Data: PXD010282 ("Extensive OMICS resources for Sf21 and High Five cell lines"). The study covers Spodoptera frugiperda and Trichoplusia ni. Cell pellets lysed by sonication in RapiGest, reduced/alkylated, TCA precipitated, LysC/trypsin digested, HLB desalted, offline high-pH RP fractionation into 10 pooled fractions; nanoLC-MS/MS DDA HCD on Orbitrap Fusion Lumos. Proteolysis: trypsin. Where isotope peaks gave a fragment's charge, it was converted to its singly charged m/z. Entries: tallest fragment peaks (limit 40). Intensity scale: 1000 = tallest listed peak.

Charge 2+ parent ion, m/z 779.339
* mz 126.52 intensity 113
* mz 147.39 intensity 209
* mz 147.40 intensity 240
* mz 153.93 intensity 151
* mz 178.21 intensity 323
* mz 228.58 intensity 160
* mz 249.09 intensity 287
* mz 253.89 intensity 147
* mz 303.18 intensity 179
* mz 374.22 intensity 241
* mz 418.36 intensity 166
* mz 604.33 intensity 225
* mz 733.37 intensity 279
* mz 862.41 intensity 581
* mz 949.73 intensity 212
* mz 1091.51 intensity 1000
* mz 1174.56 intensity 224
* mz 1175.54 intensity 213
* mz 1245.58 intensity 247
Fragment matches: 303.18 (y3 +GAR) | 374.22 (y4 +A) | 604.33 (y6 +MV) | 733.37 (y7 +E) | 862.41 (y8 +E) | 1091.51 (y10 +TQ) | 249.09 (b2 +M[+15.9949]T) | 1174.56 (y11-CH4SO)
Top hit: M[+15.9949]TAM[+15.9949]TQEEMVAGAR, confident
Calculated monoisotopic mass: 1556.6633 Da
Explained intensity: 58%
Cleavages seen: 7 of 13
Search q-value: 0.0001
Observed mass: 1556.663 Da
Residues whose order the peaks leave open: M1-T2, A3-M4, T5-Q6, M9-V10, G12-R14